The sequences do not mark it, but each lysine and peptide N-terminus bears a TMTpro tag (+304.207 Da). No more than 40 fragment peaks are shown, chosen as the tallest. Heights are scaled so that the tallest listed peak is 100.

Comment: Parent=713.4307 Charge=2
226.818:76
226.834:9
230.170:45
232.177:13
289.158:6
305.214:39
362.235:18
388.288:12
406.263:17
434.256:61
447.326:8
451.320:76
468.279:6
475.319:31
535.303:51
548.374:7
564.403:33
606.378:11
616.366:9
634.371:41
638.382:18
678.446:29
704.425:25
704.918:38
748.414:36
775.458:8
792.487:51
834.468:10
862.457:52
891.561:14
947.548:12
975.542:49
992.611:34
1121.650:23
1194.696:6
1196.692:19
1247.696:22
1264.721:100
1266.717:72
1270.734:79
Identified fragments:
y1 +K: 451.320
y2 +L: 564.403
y3 +N: 678.446
y4 +N: 792.487
y5 +V: 891.561
y6 +T: 992.611
b1 +E: 434.256
b2 +T: 535.303
b3 +V: 634.371
b4 +N: 748.414
b5 +N: 862.457
b6 +L: 975.542
y4-NH3: 775.458
b3-H2O: 616.366
a1: 406.263
a3: 606.378
a5: 834.468
a6: 947.548
p-H2O^2: 704.425
p-NH3^2: 704.918
whole tag: 305.214
Peptide: ETVNNLK (near certain, 99%)
Modified residues: only the fixed ones
Elemental formula: C50[13C]14H110N12[15N]4O19
Calculated mass: 1424.8484 Da
Matched intensity: 55%
Cleavages seen: 6 of 6
Organism: Bdellovibrio bacteriovorus
Neutral mass: 1424.847 Da
Residues whose order the peaks leave open: none

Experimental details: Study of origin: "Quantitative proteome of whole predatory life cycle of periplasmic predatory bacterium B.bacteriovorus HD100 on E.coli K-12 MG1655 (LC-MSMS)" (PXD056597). Origin (species): Bdellovibrio bacteriovorus HD100. Experimental condition: strain: HD100 and K-12 MG1655; material: cell pellet; genotype: wild type; medium: Ca/HEPES buffer. Digestion protease: trypsin. Acquisition instrument: Orbitrap Fusion Lumos.